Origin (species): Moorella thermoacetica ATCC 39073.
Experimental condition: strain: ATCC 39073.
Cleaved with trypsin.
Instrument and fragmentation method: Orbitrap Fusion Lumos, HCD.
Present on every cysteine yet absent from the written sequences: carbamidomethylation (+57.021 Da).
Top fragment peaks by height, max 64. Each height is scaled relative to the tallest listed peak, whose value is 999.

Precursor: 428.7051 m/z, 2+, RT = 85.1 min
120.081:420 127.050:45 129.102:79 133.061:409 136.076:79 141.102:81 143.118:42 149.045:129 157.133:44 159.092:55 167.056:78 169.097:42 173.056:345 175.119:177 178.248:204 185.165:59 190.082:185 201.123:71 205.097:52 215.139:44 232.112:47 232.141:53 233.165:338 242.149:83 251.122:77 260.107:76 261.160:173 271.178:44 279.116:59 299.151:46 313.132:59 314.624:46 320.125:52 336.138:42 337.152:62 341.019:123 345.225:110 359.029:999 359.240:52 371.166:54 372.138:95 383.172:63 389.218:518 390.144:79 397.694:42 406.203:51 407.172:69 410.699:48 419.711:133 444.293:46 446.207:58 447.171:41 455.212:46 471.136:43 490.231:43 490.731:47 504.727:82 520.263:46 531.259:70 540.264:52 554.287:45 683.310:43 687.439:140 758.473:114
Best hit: FIQMFGN (probable, 90%)
Modifications: none; Chemical formula: C40H57N9O10S; Monoisotopic mass: 855.3949 Da; Error: +0.9 ppm; Matched intensity: 37%; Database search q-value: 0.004; Observed mass: 855.396 Da; Specificity: one end was not made by the enzyme; Order taken from the database: F1-I2
Fragment annotation:
133.061 y1
190.082 y2
337.152 y3
261.160 b2
389.218 b3
520.263 b4
173.056 y2-NH3
320.125 y3-NH3
233.165 a2
336.138 int MFG
407.172 int QMF
120.081 Imm-F